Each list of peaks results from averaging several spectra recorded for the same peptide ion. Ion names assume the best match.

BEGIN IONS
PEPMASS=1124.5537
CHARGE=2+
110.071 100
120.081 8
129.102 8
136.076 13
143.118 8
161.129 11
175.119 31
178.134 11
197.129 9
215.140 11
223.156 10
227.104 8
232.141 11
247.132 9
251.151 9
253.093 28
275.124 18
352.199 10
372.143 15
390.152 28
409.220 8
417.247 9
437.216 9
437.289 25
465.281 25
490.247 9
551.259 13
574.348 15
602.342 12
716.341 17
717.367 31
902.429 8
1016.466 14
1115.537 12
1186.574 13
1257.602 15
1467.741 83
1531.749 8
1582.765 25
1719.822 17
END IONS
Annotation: 110.071 is imm(H), 175.119 is y1, 197.129 is b2-H2O, 215.140 is b2, 352.199 is internal-TIH, 390.152 is internal-HHD, 437.289 is a4, 465.281 is b4, 490.247 is y4-CH4SO, 574.348 is a5, 602.342 is b5, 716.341 is y6-CH4SO, 717.367 is b6, 902.429 is y7-CH4SO, 1016.466 is y8-CH4SO, 1115.537 is parent-H2O++, 1186.574 is y10-CH4SO, 1257.602 is y11-CH4SO, 1467.741 is y13-CH4SO, 1531.749 is y13, 1582.765 is y14-CH4SO, 1719.822 is y15-CH4SO
Candidate: ITIHHDPIAAVNWPEM[+15.9949]TMR
Conf.: 0.55
Runners-up: ITIHHDPIAAVNWPEMTM[+15.9949]R 0.35
Same sequence; the site is what is uncertain.
From protein: Cation efflux system protein CusF (cusF, P77214)
Position in protein: 54-72
Organism: Escherichia coli

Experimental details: Sample source (organism): Escherichia coli. Fragment ions were generated by HCD.